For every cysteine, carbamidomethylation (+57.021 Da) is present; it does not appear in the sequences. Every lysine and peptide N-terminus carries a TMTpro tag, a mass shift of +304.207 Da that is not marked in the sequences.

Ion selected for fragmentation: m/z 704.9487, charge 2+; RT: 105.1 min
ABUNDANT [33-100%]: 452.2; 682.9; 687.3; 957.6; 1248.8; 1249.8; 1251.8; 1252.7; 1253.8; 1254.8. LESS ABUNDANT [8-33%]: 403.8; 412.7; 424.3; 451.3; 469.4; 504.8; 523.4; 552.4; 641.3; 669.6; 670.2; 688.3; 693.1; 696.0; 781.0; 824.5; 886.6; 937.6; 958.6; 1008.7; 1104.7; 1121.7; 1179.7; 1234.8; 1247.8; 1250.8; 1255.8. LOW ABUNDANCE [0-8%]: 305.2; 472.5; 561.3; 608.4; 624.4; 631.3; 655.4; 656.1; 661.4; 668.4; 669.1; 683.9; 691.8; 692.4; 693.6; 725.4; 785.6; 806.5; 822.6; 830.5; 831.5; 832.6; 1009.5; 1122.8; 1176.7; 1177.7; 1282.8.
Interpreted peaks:
424.3 a1
452.2 b1
472.5 y4
523.4 b2
624.4 b3
696.0 parent-H2O++
725.4 b4
785.6 y7
806.5 b5-H2O
824.5 b5
886.6 y8
937.6 b6
957.6 y9
958.6 y9 M+1
1008.7 b7
1009.5 b7 M+1
1121.7 b8
1122.8 b8 M+1
1234.8 b9
Peptide matches:
1. FATTVIALLR | 0.99
Elemental formula: C60[13C]7H114N14[15N]2O16; Calculated mass: 1407.8774 Da; Precursor mass error: +3.8 ppm; Matched intensity: 25%; Bond coverage: 9 of 9; Protein match: Glucosamine-6-phosphate deaminase [isomerizing], alternative (KY5_0986, A0A291Q3F9); Location: 144-153; Organism: Streptomyces formicae; Stretches of unproven order: none

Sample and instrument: Origin (species): Streptomyces formicae. The sample: material: whole-cell biomass; medium: SFM agar; time: 5 days growth. Protein digestion was performed with trypsin. Fragmentation: CID; instrument: Orbitrap Eclipse. Fragment tolerance: 0.5 m/z.